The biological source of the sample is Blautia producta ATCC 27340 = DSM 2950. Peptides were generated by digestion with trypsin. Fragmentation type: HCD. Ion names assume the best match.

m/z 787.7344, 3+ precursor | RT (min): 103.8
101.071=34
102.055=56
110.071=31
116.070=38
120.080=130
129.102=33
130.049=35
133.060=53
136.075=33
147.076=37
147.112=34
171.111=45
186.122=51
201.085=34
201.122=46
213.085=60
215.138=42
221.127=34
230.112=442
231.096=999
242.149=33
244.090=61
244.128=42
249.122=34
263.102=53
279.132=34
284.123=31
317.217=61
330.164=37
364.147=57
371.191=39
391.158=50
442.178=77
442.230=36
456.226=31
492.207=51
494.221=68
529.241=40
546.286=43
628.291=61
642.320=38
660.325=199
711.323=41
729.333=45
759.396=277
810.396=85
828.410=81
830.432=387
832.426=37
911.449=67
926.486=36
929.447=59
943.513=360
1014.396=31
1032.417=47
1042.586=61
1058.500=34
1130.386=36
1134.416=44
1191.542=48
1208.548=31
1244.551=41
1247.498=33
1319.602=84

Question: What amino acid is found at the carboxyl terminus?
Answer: Lysine [K].

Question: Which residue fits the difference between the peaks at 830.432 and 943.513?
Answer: A residue mass of 113.084, that of leucine or isoleucine (L/I), matches the observed gap of 113.081.

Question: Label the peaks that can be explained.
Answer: 147.112 y(1)+ +K; 317.217 y(3)+ +GL; 546.286 y(5)+ +ND; 660.325 y(6)+ +N; 759.396 y(7)+ +V; 830.432 y(8)+ +A; 943.513 y(9)+ +L; 1042.586 y(10)+ +V; 171.111 b(2)+ +LG; 242.149 b(3)+ +A; 371.191 b(4)+ +E; 442.230 b(5)+ +A; 628.291 b(7)+ +GE; 729.333 b(8)+ +T; 828.410 b(9)+ +V; 929.447 b(10)+ +T; 1191.542 b(12)+ +FD; 1319.602 b(13)+ +Q; 129.102 y(1)-H2O+; 642.320 y(6)-H2O+; 926.486 y(9)-NH3+; 711.323 b(8)-H2O+; 810.396 b(9)-H2O+; 911.449 b(10)-H2O+; 1058.500 b(11)-H2O+; 201.085 internal AE; 201.122 internal TV; 213.085 internal ET-H2O; 221.127 internal TF-CO; 231.096 internal ET; 244.090 internal DQ; 249.122 internal TF; 263.102 internal FD; 330.164 internal ETV; 364.147 internal TFD; 391.158 internal FDQ; 492.207 internal TFDQ; 101.071 immonium Q; 102.055 immonium E; 120.080 immonium F

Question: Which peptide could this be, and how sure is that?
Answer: LGAEAGETVTFDQVLAVNNDGLK
Reliability: 0.99
Lower-ranked matches: none found

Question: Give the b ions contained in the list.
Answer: b2, b3, b4, b5, b7, b8, b9, b10, b12 and b13.

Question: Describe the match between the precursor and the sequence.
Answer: That is an error of -1.9 ppm, since the calculated m/z is 787.7359.

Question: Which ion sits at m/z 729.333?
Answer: For m/z 729.333, the assignment is b(8)+: the first 8 residues (LGAEAGET), charge 1+.

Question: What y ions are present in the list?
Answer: y1, y3, y5, y6, y7, y8, y9 and y10.